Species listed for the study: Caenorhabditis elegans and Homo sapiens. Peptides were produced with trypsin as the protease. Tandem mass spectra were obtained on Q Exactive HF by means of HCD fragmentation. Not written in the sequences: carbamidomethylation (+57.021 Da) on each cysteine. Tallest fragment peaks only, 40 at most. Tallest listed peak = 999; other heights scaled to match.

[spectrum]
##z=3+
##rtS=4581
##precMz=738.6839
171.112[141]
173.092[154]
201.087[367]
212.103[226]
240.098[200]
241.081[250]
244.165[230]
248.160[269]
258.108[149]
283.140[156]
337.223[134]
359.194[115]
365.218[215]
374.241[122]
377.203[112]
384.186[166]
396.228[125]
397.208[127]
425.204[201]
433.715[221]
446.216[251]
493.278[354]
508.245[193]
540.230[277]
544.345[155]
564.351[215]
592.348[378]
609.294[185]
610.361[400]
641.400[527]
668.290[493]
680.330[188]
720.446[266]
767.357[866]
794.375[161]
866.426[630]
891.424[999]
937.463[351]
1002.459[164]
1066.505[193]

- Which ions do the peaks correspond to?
  171.11 int(VA); 173.09 int(AT); 201.09 int(AE); 212.10 int(PN); 240.10 int(EQ-H2O); 248.16 y2; 258.11 int(EQ); 283.14 int(PNA); 359.19 y3-H2O; 377.20 y3; 384.19 int(PNAT); 397.21 a4; 425.20 b4; 446.22 y8++; 508.25 y4; 540.23 b5; 609.29 y5; 668.29 b6; 680.33 y6; 767.36 b7; 794.38 y7; 866.43 b8; 891.42 y8; 937.46 b9; 1002.46 y9-NH3; 1066.51 b10

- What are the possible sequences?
  PPTEDQVVAEEQPNATMETK, 99%

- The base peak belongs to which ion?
  m/z 891.424 = y8; the last 8 residues (PNATMETK), charge 1+.

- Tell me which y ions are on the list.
  y2, y3, y4, y5, y6, y7 and y8.

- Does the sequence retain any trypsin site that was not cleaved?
  No missed sites.